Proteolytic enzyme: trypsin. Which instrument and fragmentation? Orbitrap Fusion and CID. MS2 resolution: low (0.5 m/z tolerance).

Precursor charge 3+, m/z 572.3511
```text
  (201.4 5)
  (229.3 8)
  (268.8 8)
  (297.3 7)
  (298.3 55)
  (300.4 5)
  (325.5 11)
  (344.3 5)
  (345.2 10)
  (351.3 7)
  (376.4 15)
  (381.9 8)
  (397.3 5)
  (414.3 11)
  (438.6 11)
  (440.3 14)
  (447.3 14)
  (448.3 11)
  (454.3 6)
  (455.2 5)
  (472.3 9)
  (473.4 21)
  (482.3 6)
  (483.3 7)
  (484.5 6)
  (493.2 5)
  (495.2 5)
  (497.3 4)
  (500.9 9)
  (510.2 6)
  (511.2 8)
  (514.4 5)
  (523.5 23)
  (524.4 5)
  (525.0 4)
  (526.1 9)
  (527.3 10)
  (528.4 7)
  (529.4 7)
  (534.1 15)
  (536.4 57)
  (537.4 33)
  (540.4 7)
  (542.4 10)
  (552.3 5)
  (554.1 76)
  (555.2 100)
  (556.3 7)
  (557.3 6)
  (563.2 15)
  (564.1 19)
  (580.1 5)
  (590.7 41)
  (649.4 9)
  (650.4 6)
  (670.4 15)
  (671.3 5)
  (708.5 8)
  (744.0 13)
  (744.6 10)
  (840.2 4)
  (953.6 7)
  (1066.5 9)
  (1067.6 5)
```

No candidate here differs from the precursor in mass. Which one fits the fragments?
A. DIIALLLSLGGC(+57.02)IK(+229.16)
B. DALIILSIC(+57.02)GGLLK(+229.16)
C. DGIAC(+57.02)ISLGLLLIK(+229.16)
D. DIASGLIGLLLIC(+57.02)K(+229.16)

Option D. The matched b and y ions number 10 for A, 6 for B, 1 for C and 19 for D.

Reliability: 99%
Peak assignments:
  536.4 y2
  590.7 b12++
  523.5 y7++
  376.4 y1
  670.4 b7 or b13++
  534.1 b11++
  744.0 y12++
  325.5 y3++
  438.6 y5++
  1066.5 b11
  649.4 y3
  381.9 y4++
  708.5 y11++
  268.8 y2++
  229.3 b2
  953.6 b10
  1067.6 b11 iso1
  580.1 y8++
  300.4 b3
  525.0 b11-H2O++